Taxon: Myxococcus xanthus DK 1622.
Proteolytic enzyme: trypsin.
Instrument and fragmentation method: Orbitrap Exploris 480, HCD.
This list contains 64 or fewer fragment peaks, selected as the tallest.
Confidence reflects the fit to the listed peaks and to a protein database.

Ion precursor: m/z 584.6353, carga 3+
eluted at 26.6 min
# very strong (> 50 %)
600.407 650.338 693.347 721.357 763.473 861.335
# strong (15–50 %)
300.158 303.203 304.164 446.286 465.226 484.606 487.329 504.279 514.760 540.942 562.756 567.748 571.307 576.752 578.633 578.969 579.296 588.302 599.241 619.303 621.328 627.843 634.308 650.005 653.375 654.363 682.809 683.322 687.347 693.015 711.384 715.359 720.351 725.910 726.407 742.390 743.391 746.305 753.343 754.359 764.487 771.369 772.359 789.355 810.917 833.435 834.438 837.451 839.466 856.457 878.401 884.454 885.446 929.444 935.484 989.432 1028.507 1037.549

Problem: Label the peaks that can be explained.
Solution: 303.203 y3, 446.286 y8 2+, 567.748 b9-H2O 2+, 576.752 b9 2+, 578.633 prec-H2O 3+, 578.969 prec-H2O 3+ isotope, 599.241 b5, 600.407 y6, 746.305 b6, 763.473 y7, 861.335 b7, 989.432 b8

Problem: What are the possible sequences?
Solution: [Gln->pyro-Glu]-QRDESFDKYIALGVK
Match confidence: 0.99
Probable co-eluting peptide: SVGELVQTTITDTAGQK, charge 3, m/z 583.31; its peaks: 504.279 y5, 619.303 y6, 720.351 y7, 833.435 y8